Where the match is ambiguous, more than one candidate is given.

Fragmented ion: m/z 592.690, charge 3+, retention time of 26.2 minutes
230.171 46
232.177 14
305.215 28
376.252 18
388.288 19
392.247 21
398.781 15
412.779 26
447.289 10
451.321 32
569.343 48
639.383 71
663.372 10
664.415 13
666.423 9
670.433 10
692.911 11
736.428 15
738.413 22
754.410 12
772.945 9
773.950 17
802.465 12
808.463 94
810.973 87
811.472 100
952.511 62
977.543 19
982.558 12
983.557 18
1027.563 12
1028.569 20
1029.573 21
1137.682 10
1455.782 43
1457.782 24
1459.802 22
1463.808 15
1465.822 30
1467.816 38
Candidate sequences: {"[TMTpro]-SK[TMTpro]PTDGMK[TMTpro]": 0.99}
Mods: a TMTpro tag on the N-terminus, a TMTpro tag on K2 and a TMTpro tag on K8; Elemental formula: C59[13C]21H137N13[15N]6O22S; Intensity explained: 30%; Bonds covered: 5 of 7; Residues the ladder does not order: P3-T4, G6-M7
Fragment assignments: 639.383 [y3], 952.511 [y6], 569.343 [b5^2+], 451.321 [y1], 305.215 [tag ion], 412.779 [b2^2+], 392.247 [b1], 754.410 [y4], 692.911 [y7^2+], 1137.682 [b5], 663.372 [b7^2+]

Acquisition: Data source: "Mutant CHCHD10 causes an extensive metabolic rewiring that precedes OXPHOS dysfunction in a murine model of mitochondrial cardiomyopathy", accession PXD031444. Organism(s): Mus musculus. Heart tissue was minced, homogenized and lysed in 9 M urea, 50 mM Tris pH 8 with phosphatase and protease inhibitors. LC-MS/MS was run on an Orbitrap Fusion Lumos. Conditions of this sample: material: heart. Proteins were digested with trypsin. Data were collected with HCD fragmentation on Orbitrap Fusion Lumos.